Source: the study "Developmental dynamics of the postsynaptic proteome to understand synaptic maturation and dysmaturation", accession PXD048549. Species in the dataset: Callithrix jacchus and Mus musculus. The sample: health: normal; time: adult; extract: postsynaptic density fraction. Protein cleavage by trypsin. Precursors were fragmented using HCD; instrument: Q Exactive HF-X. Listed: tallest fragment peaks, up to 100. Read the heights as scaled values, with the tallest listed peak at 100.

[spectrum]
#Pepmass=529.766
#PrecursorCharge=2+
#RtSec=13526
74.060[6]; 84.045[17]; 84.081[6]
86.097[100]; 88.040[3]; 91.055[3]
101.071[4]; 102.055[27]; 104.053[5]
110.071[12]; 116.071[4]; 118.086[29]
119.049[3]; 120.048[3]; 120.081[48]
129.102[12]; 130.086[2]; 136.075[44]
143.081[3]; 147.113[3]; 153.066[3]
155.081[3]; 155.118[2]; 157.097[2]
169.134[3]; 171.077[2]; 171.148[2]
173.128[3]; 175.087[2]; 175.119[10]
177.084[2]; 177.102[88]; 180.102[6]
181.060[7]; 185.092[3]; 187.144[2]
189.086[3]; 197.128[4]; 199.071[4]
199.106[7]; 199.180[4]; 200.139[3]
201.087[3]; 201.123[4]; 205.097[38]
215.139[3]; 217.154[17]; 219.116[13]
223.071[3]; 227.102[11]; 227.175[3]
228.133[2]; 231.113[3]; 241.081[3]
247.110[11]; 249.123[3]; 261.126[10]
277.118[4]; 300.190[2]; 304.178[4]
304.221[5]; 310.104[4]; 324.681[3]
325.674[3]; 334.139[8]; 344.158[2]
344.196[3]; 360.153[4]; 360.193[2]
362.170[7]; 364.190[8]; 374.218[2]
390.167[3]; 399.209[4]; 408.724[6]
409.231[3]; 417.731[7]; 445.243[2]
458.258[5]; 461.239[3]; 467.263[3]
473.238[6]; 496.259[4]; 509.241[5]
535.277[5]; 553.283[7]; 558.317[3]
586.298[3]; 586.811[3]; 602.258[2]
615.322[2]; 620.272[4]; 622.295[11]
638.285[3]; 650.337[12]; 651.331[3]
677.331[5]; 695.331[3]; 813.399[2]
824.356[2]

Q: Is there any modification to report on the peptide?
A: The answer is yes: oxidation on M7.

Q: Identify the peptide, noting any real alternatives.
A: GFEFTLM[Oxidation]VV
Assignment confidence: 95%

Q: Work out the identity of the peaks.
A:
immonium L/I 86.097
a2 177.102
immonium F 120.081
b2 205.097
y1 118.086
immonium E 102.055
y2 217.154
immonium E-H2O 84.045
internal M[Oxidation]V-CO 219.116
internal M[Oxidation]V 247.110
internal LM[Oxidation] 261.126
y3 364.190
b3 334.139
immonium T 74.060
b6-H2O 677.331
immonium M 104.053
internal FTLM[Oxidation] 509.241
internal TL-H2O 197.128
internal FE 277.118
internal FT 249.123
internal TL 215.139
internal FT-H2O 231.113
internal TLM[Oxidation]V 461.239
internal TL-CO 187.144
y3-CH4SO 300.190
b7-H2O 824.356
internal LM[Oxidation]V 360.193

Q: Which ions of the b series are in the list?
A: b2 and b3.

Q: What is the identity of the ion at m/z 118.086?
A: m/z 118.086: y1, the last residue (V), charge 1+.